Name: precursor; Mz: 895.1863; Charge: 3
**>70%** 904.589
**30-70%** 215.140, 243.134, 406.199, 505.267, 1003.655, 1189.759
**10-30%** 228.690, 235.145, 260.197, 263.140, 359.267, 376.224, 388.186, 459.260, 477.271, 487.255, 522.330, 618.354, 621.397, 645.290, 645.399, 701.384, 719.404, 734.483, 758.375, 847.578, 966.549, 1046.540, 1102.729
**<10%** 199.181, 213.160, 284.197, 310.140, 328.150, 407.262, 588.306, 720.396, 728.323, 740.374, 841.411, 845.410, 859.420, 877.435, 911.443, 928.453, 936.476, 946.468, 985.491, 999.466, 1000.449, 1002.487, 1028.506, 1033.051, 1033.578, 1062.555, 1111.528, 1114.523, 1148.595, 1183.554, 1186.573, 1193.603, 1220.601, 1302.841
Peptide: EIYVITPETFSTISVVGLIVYVIK, 90%
PTMs: none
Molecular formula: C129H207N25O36
Calculated monoisotopic mass: 2682.5136 Da
Mass error: +8.8 ppm
Matched intensity: 75%
Bonds covered: 18 of 23
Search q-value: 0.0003
Source protein: ATP synthase peripheral stalk subunit b, mitochondrial (Atp5pb, Q9CQQ7)
Position in protein: 91-114
Species: Mus musculus
Precursor neutral mass: 2682.537 Da
Order not fixed by the main ion series: E1-I2, P7-T9, S11-T12, I23-K24
Assigned peaks:
260.197  y2
359.267  y3
522.330  y4
621.397  y5
734.483  y6
847.578  y7
904.589  y8
1003.655  y9
1102.729  y10
1189.759  y11
1302.841  y12
243.134  b2
406.199  b3
505.267  b4
618.354  b5
719.404  b6
1046.540  b9
1193.603  b10
388.186  b3-H2O
487.255  b4-H2O
701.384  b6-H2O
215.140  a2
477.271  a4
213.160  VI internal
235.145  YV-CO internal
263.140  YV internal
284.197  GLI internal
310.140  TPE-H2O internal
328.150  TPE internal
376.224  IYV internal

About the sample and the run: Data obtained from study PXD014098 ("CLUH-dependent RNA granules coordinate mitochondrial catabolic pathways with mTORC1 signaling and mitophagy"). This one is from Mus musculus. The protein sample was treated with trypsin for digestion. The spectra come from Q Exactive, and fragmentation was by HCD.